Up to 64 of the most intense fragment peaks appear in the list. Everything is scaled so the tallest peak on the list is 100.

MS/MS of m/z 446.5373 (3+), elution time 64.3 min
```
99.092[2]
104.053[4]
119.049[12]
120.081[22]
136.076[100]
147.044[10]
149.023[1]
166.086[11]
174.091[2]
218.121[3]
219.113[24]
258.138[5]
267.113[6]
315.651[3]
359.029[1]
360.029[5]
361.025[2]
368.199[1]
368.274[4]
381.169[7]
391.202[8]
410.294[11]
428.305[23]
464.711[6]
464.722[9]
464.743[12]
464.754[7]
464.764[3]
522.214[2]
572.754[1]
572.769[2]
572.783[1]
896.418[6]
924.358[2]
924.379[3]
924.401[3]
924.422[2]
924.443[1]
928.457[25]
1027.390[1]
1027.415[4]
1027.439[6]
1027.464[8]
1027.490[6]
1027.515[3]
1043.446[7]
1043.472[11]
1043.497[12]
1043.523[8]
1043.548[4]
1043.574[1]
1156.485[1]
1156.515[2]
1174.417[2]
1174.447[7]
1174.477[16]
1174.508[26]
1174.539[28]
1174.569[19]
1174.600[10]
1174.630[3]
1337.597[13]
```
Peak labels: immonium M 104.053 | immonium F 120.081 | immonium Y 136.076 | y1 166.086 | a2 267.113 | y7^2 464.743 | b7 924.401 | y7 928.457 | y8 1043.497 | y9-18 1156.515 | y9 1174.539 | parent 1337.597
Plausible peptides:
1. YMDSRRDFTF | probable, 95%
Mods: none
Molecular formula: C59H84N16O18S
Precursor error: +2.3 ppm
Share of listed intensity explained: 43%
Backbone bonds with an ion: 5 of 9
Protein's organism: Homo sapiens
Neutral mass: 1336.590 Da
Order not shown by the fragments: S4-D7, F8-T9

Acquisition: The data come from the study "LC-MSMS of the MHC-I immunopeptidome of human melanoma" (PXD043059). Sampled organism(s): Homo sapiens. Recorded for this sample: extract: MHC class I immunoprecipitated peptides. The peptides under study were measured in the absence of a protease digestion step. Mass spectrometer used: orbitrap.